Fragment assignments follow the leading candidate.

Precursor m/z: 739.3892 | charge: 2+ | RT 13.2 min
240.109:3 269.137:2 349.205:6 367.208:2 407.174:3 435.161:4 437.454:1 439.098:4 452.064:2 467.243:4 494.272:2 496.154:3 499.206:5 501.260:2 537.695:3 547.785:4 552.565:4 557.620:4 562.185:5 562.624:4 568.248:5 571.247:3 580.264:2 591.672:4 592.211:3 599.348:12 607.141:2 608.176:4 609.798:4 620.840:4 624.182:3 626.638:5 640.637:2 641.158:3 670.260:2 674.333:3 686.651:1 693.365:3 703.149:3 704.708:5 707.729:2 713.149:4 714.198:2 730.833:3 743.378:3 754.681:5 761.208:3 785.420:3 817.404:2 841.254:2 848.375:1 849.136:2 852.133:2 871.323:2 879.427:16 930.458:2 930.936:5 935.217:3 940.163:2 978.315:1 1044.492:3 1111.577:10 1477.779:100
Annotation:
y6 599.348
y8 785.420
y11 1111.577
b3 367.208
b6 693.365
b8 879.427
b12++ 609.798
y11-NH3++ 547.785
b3-H2O 349.205
parent 1477.779
Best hit: HTKPTQADPQGGIK, fairly high, 90%
Backbone bonds with an ion: 4 of 13 | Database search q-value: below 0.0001 | Protein: Large ribosomal subunit protein uL24 (rplX, B8H4E5) | Taxon: Caulobacter vibrioides | Stretches of unproven order: H1-K3, P4-Q6, A7-D8, P9-G12, I13-K14

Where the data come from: Derived from Caulobacter vibrioides NA1000. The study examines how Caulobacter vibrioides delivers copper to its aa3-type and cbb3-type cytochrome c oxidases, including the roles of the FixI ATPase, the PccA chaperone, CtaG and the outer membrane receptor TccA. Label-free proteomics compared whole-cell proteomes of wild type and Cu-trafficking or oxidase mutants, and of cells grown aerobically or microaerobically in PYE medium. Sample conditions: strain: NA1000; material: whole cells. Digestion protease: trypsin. These spectra were measured on timsTOF Pro.